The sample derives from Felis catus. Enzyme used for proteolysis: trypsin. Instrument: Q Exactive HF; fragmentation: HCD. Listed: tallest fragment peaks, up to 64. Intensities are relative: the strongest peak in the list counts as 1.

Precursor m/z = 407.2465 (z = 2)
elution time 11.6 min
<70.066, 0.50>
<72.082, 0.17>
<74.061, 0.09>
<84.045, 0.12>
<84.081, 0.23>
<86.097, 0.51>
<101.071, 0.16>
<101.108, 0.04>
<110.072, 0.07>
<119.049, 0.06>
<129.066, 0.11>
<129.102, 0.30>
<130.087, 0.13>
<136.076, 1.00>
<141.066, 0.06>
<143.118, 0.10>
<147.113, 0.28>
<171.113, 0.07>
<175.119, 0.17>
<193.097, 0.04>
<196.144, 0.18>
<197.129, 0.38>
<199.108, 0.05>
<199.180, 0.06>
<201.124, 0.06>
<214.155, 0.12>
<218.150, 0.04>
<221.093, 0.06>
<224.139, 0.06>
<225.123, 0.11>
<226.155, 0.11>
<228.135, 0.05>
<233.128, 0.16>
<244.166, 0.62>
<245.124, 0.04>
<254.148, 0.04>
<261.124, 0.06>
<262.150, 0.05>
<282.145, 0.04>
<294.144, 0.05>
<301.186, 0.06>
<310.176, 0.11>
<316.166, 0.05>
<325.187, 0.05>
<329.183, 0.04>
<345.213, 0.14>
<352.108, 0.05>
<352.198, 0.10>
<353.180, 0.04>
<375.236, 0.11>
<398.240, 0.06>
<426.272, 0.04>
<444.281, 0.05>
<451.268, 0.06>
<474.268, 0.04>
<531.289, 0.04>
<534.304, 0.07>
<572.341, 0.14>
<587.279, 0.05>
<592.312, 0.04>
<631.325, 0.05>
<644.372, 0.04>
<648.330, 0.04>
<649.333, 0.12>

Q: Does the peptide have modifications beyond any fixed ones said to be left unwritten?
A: Nope.

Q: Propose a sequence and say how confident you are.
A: QLGAVTPK
Confidence in the match: high

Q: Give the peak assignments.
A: immonium P = 70.066; immonium V = 72.082; immonium T = 74.061; immonium Q-NH3 = 84.045; immonium K-NH3 = 84.081; immonium L/I = 86.097; a1 = 101.071; immonium K = 101.108; int GA = 129.066; y1-H2O = 129.102; y1-NH3 = 130.087; int LG-CO = 143.118; y1 = 147.113; int LG = 171.113; int TP = 199.108; int VT = 201.124; a2 = 214.155; b2-H2O = 224.139; b2-NH3 = 225.123; y2-H2O = 226.155; int GAV = 228.135; y2 = 244.166; b3-NH3 = 282.145; int GAVT = 329.183; y3 = 345.213; b4-H2O = 352.198; b4-NH3 = 353.180; parent-H2O 2+ = 398.240; y4-H2O = 426.272; y4 = 444.281; b5-H2O = 451.268; y6 = 572.341

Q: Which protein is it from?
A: SEC14 like lipid binding 2 (SEC14L2, A0ABI7YFI6), residues 478 to 485.